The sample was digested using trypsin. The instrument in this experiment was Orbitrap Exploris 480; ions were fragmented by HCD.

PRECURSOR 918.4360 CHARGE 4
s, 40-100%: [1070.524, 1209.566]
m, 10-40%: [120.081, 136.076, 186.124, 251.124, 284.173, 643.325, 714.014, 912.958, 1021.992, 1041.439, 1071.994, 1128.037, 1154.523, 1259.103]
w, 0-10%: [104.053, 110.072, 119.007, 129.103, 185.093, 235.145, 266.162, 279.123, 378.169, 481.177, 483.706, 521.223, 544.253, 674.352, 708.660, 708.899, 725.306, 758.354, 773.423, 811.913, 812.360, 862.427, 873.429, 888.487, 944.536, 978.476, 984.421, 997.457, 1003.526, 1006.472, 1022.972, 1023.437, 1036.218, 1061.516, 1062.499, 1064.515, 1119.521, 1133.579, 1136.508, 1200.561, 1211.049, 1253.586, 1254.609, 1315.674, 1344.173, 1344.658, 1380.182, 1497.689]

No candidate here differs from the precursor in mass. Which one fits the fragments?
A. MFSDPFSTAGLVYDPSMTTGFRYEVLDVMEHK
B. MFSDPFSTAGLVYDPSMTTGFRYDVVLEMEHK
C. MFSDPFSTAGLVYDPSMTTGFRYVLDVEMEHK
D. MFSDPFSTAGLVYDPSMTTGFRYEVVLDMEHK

MFSDPFSTAGLVYDPSMTTGFRYEVLDVMEHK, choice A.

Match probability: 99%
Identified fragments: [(284.17, "y2"), (544.25, "y4"), (643.33, "y5"), (758.35, "y6"), (811.91, "y13^2"), (862.43, "y14^2"), (912.96, "y15^2"), (978.48, "y16^2"), (1021.99, "y17^2"), (1070.52, "y18^2"), (714.01, "y18^3"), (1128.04, "y19^2"), (1209.57, "y20^2"), (1259.10, "y21^2"), (481.18, "b4"), (725.31, "b6"), (984.42, "b9"), (1041.44, "b10"), (1154.52, "b11"), (1253.59, "b12"), (129.10, "y1-H2O"), (266.16, "y2-H2O"), (1061.52, "y18-H2O^2"), (1119.52, "y19-NH3^2"), (1200.56, "y20-H2O^2"), (1023.44, "b10-H2O"), (1136.51, "b11-H2O"), (251.12, "a2"), (185.09, "PS internal"), (378.17, "VYD internal"), (104.05, "imm(M)"), (110.07, "imm(H)"), (120.08, "imm(F)"), (136.08, "imm(Y)")]